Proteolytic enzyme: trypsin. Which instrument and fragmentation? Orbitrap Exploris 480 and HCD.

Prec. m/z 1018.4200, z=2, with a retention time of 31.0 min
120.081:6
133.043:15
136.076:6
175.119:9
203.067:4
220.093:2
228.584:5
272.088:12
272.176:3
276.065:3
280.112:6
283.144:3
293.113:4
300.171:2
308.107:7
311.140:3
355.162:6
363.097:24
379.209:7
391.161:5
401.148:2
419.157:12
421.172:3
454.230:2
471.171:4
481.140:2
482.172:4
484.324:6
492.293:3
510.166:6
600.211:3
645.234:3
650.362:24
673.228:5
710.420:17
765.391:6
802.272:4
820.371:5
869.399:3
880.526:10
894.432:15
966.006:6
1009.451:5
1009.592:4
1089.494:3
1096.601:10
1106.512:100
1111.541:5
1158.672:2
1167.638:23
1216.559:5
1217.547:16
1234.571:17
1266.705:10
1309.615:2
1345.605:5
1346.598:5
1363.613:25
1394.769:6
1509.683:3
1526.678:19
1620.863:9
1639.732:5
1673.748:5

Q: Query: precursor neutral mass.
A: 2034.825 Da, found by subtracting 1.00728 from the m/z and multiplying the difference by 2.

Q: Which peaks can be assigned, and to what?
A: y1 at 175.119, y3 at 379.209, y4 at 492.293, y6 at 650.362, y7 at 765.391, y8 at 894.432, y9 at 1009.451, y10 at 1106.512, y11 at 1234.571, y12 at 1363.613, y13 at 1526.678, y14 at 1673.748, b2 at 203.067, b3 at 363.097, b4 at 510.166, b5 at 673.228, b6 at 802.272, y10-NH3 at 1089.494, y11-H2O at 1216.559, y11-NH3 at 1217.547, y12-H2O at 1345.605, y12-NH3 at 1346.598, a4 at 482.172, a5 at 645.234, int. DC[+57.0215] at 276.065, int. C[+57.0215]F-CO at 280.112, int. FY-CO at 283.144, int. YE at 293.113, int. C[+57.0215]F at 308.107, int. FY at 311.140, int. EQP at 355.162, int. YEQ at 421.172, int. C[+57.0215]FY at 471.171, int. C[+57.0215]FYE at 600.211, imm F at 120.081, imm C(cam) at 133.043, imm Y at 136.076

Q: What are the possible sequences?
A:
#1 SDC[+57.0215]FYEQPDEDGTLGFR - very high, 99%

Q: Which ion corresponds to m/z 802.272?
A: The peak at m/z 802.272 is b6: the first 6 residues (SDCFYE), charge 1+.